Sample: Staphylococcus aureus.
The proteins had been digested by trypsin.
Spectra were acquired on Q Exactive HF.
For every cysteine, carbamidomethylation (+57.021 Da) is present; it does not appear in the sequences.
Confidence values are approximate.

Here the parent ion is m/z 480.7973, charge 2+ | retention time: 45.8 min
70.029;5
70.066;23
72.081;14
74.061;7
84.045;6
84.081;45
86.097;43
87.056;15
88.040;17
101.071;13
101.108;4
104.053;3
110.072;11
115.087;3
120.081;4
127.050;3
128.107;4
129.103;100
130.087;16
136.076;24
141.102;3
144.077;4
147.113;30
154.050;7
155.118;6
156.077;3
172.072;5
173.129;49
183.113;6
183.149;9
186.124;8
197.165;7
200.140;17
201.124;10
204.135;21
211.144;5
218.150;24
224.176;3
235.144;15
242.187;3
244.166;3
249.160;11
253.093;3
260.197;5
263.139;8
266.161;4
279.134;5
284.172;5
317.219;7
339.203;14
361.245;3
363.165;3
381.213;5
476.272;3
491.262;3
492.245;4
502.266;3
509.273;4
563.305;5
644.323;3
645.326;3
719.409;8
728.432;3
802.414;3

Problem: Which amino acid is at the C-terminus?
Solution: K = lysine.

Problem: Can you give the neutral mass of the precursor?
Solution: A neutral mass of 959.580 Da follows from (m/z − 1.00728) × 2.

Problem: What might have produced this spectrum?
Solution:
1. KIPIQYAK | 98%

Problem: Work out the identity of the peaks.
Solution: imm(P) 70.07 | imm(Q-NH3) 84.05 | imm(K-NH3) 84.08 | imm(L/I) 86.10 | imm(Q) 101.07 | a1 101.11 | y1-H2O 129.10 | y1-NH3 130.09 | imm(Y) 136.08 | y1 147.11 | y2-H2O 200.14 | y2-NH3 201.12 | y2 218.15 | b2-H2O 224.18 | b2 242.19 | internal PIQ 339.20 | internal QYA 363.17 | y3 381.21 | y4-H2O 491.26 | y4-NH3 492.25 | internal PIQY 502.27 | y4 509.27 | y6 719.41

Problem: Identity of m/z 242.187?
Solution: m/z 242.187, ion b2, the first 2 residues (KI), charge 1+.

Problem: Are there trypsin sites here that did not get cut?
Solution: 1 found, after K1.

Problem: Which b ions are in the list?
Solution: b2.

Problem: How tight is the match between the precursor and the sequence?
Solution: Error in ppm: -0.4 (calculated m/z 480.7975).